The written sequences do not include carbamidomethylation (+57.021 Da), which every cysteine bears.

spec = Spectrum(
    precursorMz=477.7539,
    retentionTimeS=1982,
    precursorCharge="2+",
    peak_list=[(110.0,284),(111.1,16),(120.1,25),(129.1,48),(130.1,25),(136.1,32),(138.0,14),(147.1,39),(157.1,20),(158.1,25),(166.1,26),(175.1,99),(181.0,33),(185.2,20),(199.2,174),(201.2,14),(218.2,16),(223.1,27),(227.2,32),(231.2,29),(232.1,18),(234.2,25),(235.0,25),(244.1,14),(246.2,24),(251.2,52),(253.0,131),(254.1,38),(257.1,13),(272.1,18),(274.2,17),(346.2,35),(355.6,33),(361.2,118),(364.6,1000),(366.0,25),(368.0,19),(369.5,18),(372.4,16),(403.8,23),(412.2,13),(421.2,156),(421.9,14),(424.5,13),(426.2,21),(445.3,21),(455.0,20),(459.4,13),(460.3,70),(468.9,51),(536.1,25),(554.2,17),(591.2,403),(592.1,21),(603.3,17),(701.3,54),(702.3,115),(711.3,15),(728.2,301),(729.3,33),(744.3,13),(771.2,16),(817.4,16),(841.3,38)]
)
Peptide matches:
1. LLHDDSVR [0.99]
Modified residues: none
Molecular formula: C40H67N13O14
Explained intensity: 67%
Bonds covered: 5 of 7
From protein: Putative radical SAM superfamily protein 1 (SPN3US_0163, G5DEQ6)
Observed mass: 953.493 Da
Order taken from the database: S6-V7
Peaks accounted for:
| m/z | ion |
|---|---|
| 175.1 | y(1) |
| 361.2 | y(3) |
| 591.2 | y(5) |
| 728.2 | y(6) |
| 364.6 | y(6)²⁺ |
| 841.3 | y(7) |
| 421.2 | y(7)²⁺ |
| 227.2 | b(2) |
| 157.1 | y(1)-H2O |
| 158.1 | y(1)-NH3 |
| 346.2 | b(3)-H2O |
| 199.2 | a(2) |
| 468.9 | prec-H2O²⁺ |
| 110.0 | immonium H |
| 592.1 | y(5) 13C |
| 729.3 | y(6) 13C |

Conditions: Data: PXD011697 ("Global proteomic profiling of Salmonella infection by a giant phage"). The sample originates from Salmonella phage SPN3US. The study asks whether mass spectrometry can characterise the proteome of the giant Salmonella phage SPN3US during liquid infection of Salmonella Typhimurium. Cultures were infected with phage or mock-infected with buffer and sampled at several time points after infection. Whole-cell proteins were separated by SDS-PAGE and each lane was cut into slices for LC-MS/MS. Sample details: material: cells; medium: M9CA medium with glucose. Enzyme: trypsin. The data come from Orbitrap Fusion Lumos. Low-resolution MS/MS; allow 0.5 m/z on fragment masses.